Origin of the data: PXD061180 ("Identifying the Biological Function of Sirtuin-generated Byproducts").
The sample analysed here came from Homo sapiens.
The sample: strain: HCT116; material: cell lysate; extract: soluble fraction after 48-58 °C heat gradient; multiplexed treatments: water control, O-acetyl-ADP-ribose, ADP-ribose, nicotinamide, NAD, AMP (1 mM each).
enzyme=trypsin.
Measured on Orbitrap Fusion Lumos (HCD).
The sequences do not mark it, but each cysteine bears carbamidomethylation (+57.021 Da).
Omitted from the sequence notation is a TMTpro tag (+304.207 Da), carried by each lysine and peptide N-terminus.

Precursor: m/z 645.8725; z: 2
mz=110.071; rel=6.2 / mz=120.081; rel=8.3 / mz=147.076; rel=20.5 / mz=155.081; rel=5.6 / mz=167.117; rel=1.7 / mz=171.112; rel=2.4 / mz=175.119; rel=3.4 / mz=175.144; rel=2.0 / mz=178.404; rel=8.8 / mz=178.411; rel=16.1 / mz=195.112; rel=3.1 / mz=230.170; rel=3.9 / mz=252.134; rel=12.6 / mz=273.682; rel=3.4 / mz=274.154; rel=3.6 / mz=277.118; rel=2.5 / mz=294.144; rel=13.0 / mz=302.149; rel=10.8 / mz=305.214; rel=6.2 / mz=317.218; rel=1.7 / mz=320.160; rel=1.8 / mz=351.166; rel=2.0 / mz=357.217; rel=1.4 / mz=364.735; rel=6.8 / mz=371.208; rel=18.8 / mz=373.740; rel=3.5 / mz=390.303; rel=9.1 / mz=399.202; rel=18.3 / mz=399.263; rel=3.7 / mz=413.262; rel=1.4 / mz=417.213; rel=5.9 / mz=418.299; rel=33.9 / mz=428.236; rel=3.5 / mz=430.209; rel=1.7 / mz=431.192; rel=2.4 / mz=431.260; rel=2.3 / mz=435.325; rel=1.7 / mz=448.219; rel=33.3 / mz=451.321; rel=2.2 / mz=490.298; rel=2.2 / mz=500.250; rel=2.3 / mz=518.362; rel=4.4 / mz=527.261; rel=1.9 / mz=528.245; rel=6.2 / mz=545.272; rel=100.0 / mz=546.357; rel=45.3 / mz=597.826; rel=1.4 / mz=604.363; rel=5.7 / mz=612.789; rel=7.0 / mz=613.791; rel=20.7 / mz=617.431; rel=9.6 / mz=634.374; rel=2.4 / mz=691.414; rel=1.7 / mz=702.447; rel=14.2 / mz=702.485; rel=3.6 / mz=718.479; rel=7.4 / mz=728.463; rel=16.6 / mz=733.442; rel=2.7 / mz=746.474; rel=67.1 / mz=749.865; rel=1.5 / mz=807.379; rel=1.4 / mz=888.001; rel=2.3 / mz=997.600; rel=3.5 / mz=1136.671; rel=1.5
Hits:
1) IQVTPPGFQ | secure
PTMs: only the fixed ones
Precursor mass error: +0.0 ppm
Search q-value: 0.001
From protein: X-ray repair cross-complementing protein 6 (XRCC6, P12956)
Residues: 425-433
Order not fixed by the main ion series: V3-T4
Ions assigned: 120.081 (F immonium), 147.076 (y1+), 155.081 (int(PG)), 167.117 (int(PP-CO)), 195.112 (int(PP)), 252.134 (int(PPG)), 277.118 (y2-NH3+), 294.144 (y2+), 302.149 (int(PGF)), 305.214 (tag ion), 351.166 (y3+), 390.303 (a1+), 399.202 (int(PPGF)), 418.299 (b1+), 430.209 (y4-H2O+), 431.192 (y4-NH3+), 448.219 (y4+), 518.362 (a2+), 528.245 (y5-NH3+), 545.272 (y5+), 546.357 (b2+), 617.431 (a3+), 718.479 (a4+), 728.463 (b4-H2O+), 746.474 (b4+), 997.600 (b7+)